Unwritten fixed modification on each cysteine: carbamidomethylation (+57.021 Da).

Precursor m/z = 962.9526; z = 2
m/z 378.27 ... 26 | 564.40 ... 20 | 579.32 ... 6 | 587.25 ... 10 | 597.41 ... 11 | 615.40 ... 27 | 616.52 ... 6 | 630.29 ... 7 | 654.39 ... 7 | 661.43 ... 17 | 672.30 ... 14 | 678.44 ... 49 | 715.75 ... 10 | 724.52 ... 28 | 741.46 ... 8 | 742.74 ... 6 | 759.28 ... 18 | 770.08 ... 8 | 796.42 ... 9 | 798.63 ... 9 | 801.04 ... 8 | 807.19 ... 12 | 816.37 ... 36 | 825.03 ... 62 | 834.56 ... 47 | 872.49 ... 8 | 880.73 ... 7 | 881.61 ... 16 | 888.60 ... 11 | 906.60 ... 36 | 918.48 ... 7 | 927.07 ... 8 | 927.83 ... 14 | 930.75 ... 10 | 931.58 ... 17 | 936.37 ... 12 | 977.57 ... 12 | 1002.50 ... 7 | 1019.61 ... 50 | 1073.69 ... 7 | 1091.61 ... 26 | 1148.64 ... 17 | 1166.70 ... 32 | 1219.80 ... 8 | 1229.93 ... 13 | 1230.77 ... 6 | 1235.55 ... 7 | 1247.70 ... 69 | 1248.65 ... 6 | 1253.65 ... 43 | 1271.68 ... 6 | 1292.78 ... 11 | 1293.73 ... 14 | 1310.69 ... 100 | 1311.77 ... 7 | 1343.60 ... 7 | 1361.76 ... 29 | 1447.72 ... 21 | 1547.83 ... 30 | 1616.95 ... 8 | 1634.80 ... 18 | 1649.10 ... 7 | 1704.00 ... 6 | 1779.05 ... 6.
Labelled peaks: {"378.27": "y4", "564.40": "y5 +W", "678.44": "y6 +N", "834.56": "y8 +GV", "1019.61": "y10 +AN", "1166.70": "y11 +F", "1253.65": "y12 +S", "1310.69": "y13 +G", "1447.72": "y14 +H", "724.52": "y14 2+", "796.42": "y16 2+ +GS", "825.03": "y17 2+ +G", "881.61": "y18 2+ +L", "615.40": "b6", "672.30": "b7 +G", "906.60": "b9 +SF", "977.57": "b10 +A", "1091.61": "b11 +N", "1148.64": "b12 +G", "1247.70": "b13 +V", "1361.76": "b14 +N", "1547.83": "b15 +W", "1634.80": "b16 +S", "1779.05": "b18 +SG", "661.43": "y6-NH3", "931.58": "y9-NH3", "1002.50": "y10-NH3", "1235.55": "y12-H2O", "1292.78": "y13-H2O", "1293.73": "y13-NH3", "872.49": "y18-H2O 2+", "597.41": "b6-H2O", "654.39": "b7-H2O", "741.46": "b8-H2O", "888.60": "b9-H2O", "1073.69": "b11-H2O", "1343.60": "b14-H2O", "1616.95": "b16-H2O", "1704.00": "b17-H2O", "616.52": "b6 M+1", "1248.65": "b13 M+1", "1311.77": "y13 M+1"}
Sequence: YLGGSHGSFANGVNWSSGK
Confidence: 99%
Modified residues: none | Theoretical neutral mass: 1923.8864 Da | Precursor error: +2.2 ppm | Cleavages seen: 16 of 18 | Neutral mass: 1923.891 Da | Residues the ladder does not order: G4-S5, S17-G18

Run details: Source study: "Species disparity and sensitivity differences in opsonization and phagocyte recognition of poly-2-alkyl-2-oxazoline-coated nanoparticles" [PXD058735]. Digestion was done with trypsin. Spectra were acquired by CID fragmentation; the instrument was LTQ Orbitrap. Fragment masses are of low resolution, good to about 0.5 m/z.